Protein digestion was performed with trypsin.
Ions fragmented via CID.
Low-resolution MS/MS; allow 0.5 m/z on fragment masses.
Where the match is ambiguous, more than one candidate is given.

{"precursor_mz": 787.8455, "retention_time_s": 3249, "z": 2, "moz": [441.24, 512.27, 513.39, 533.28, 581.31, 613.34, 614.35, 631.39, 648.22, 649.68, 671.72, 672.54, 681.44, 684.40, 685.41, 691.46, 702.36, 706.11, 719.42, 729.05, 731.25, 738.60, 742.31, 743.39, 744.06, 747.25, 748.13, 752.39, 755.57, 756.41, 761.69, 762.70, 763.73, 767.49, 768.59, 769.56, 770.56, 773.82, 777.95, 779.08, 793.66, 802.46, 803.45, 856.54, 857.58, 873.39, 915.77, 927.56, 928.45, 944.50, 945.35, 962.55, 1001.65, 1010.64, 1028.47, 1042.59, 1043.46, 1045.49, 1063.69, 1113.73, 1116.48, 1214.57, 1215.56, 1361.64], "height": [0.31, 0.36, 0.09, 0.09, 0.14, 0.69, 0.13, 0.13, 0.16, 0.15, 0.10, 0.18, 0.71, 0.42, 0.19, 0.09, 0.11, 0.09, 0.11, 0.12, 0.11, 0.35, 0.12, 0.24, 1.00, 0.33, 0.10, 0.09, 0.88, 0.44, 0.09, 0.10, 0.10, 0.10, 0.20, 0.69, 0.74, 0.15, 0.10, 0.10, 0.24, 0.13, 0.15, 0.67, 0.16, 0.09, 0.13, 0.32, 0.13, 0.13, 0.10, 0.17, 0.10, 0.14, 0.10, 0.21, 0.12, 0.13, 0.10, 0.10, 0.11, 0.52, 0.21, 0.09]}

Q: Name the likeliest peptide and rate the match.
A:
#1 VNM[Oxidation]GDDATAATAFM[Oxidation]K, 0.99

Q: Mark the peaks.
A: 441.24 = y3; 512.27 = y4; 513.39 = y4 13C; 533.28 = b5; 613.34 = y5; 614.35 = y5 13C; 648.22 = b6; 681.44 = y13^2+; 684.40 = y6; 685.41 = y6 13C; 702.36 = b7-17; 719.42 = b7; 738.60 = y14^2+; 755.57 = y7; 756.41 = y7 13C; 779.08 = precursor-18^2+; 802.46 = b8-18; 856.54 = y8; 857.58 = y8 13C; 873.39 = b9-18; 927.56 = y9; 928.45 = y9 13C; 944.50 = b10-18; 962.55 = b10; 1042.59 = y10; 1043.46 = y10 13C; 1045.49 = b11-18; 1116.48 = b12-18; 1214.57 = y12; 1215.56 = y12 13C; 1361.64 = y13

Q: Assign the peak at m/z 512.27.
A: The peak at m/z 512.27 is the ion y4, which here means the last 4 residues (AFMK), charge 1+.

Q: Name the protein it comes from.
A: Listeria/Bacterioides repeat-containing protein (SAMN02745229_03511, A0A1M6DFM6, Butyrivibrio fibrisolvens), residues 1489 to 1503.